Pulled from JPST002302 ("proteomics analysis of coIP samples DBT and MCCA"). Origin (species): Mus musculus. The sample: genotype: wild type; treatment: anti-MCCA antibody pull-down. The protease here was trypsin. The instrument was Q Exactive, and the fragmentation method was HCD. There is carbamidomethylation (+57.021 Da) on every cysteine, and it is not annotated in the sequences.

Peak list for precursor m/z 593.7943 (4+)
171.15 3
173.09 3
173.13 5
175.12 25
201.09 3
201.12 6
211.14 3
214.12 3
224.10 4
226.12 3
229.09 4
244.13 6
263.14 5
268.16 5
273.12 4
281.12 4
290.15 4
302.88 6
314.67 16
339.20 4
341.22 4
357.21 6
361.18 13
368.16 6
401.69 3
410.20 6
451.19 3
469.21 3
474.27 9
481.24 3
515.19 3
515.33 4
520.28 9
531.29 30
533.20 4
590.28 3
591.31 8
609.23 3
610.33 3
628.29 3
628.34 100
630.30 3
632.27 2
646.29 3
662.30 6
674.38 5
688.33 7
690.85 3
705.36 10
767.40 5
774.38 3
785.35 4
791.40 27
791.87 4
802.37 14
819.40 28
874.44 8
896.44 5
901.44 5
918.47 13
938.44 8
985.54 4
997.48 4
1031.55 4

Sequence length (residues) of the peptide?
Peptide length = 22 residues.

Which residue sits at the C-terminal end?
It is arginine (R).

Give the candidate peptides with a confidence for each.
KDLYANNVLSGGTTM[+15.9949]YPGIADR, secure

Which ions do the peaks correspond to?
628.34: y6
531.29: y5
819.40: b7
791.40: y7
175.12: y1
314.67: y6²⁺
802.37: b7-NH3
918.47: b8
361.18: y3
705.36: b6
520.28: b4
474.27: y4
591.31: b5
938.44: y8
874.44: y8-CH4SO
688.33: b6-NH3
410.20: b7²⁺
662.30: y13-H2O²⁺
201.12: internal LS
244.13: b2
357.21: b3
901.44: b8-NH3
173.13: internal LS-CO
268.16: internal PGI
273.12: y2-NH3
1031.55: b9
339.20: b3-H2O
997.48: b19-H2O²⁺
290.15: y2
229.09: internal NN
590.28: y11-H2O²⁺
774.38: y7-NH3
226.12: b2-H2O
214.12: internal NV
401.69: b7-NH3²⁺
610.33: y6-H2O

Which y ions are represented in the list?
y1, y2, y3, y4, y5, y6, y7 and y8.

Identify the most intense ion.
Identity of m/z 628.34: y6 - the last 6 residues (PGIADR), charge 1+.